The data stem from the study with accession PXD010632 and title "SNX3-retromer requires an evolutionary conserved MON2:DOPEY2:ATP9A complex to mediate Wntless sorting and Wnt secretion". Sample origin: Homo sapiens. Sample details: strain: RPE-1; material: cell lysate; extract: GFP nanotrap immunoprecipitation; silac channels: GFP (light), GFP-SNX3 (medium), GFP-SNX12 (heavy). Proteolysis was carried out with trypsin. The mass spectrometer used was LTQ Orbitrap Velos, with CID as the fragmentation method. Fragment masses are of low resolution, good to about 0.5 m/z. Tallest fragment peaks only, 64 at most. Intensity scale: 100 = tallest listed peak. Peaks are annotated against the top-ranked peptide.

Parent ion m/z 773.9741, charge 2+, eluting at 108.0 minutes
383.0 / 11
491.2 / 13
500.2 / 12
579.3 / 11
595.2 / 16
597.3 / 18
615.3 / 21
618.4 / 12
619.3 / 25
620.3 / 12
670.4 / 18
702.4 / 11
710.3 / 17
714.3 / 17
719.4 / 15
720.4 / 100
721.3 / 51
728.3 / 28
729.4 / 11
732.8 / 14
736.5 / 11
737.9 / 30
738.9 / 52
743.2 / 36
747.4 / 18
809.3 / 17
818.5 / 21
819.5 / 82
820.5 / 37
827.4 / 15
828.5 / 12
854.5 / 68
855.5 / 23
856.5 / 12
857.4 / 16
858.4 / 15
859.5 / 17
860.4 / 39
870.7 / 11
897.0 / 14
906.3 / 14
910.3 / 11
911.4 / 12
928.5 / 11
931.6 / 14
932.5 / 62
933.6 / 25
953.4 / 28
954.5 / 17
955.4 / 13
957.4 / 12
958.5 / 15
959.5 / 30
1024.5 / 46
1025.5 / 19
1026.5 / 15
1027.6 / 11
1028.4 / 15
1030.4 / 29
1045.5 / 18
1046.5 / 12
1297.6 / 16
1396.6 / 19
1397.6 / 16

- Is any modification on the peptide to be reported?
  The answer is yes: a SILAC label on K14.

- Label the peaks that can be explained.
  y4: 491.2
y5 +Q: 619.3
y6 +T: 720.4
y7 +V: 819.5
y8 +L: 932.5
y9 +L: 1045.5
b6: 615.3
b7 +L: 728.3
b8 +V: 827.4
b9 +T: 928.5
b12 +QQL: 1297.6
b13 +V: 1396.6
y6-H2O: 702.4
b6-H2O: 597.3
b7-H2O: 710.3
b8-H2O: 809.3
y5 13C: 620.3
y6 13C: 721.3
b7 13C: 729.4
y7 13C: 820.5
y8 13C: 933.6
y9 13C: 1046.5
b13 13C: 1397.6

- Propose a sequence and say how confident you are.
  {"ITSEALLVTQQLVK[Label:2H(4)]": "99%"}

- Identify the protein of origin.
  Cullin-associated NEDD8-dissociated protein 1 (CAND1, Q86VP6), residues 535 to 548.

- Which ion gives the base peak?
  m/z 720.4 represents y6, namely the last 6 residues (TQQLVK), charge 1+.

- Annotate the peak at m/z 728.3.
  Identity of m/z 728.3: b7 - the first 7 residues (ITSEALL), charge 1+.